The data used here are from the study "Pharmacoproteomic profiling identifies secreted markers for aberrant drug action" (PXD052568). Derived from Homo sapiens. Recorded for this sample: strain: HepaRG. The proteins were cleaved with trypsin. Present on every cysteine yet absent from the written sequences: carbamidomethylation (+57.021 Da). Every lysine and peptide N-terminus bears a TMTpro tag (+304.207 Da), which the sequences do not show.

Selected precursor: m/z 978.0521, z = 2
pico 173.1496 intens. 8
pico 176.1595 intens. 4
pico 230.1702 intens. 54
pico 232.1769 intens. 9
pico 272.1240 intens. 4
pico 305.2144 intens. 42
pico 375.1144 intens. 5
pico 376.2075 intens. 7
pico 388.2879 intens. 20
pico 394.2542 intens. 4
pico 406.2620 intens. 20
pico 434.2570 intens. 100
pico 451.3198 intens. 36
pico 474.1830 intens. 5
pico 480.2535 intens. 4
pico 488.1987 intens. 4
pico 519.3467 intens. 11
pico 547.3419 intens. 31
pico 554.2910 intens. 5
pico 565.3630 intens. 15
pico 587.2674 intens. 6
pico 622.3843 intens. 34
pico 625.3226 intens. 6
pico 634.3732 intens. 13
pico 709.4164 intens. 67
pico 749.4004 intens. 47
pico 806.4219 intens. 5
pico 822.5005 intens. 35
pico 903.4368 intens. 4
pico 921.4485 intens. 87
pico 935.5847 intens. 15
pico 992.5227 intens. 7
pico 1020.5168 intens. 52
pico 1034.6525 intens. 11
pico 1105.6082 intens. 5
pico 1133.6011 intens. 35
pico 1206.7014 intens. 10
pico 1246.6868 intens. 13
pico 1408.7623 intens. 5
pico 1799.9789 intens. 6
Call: EISDGDVIISGNK (99%)
Theoretical neutral mass: 1954.0868 Da
Error: +1.4 ppm
Bond coverage: 12 of 12
Protein match: Epidermal growth factor receptor (EGFR, P00533)
Taxon: Homo sapiens
Order taken from the database: none
Annotated peaks: 434.2570 = b1+, 921.4485 = b6+, 709.4164 = y4+, 1020.5168 = b7+, 749.4004 = b4+, 305.2144 = tag ion, 451.3198 = y1+, 822.5005 = y5+, 1133.6011 = b8+, 622.3843 = y3+, 547.3419 = b2+, 406.2620 = a1+, 565.3630 = y2+, 935.5847 = y6+, 1246.6868 = b9+, 634.3732 = b3+, 1034.6525 = y7+, 519.3467 = a2+, 1206.7014 = y9+, 992.5227 = a7+, 375.1144 = internal SDGD, 806.4219 = b5+, 1408.7623 = y11+, 1105.6082 = a8+, 903.4368 = b6-H2O+, 272.1240 = internal GDV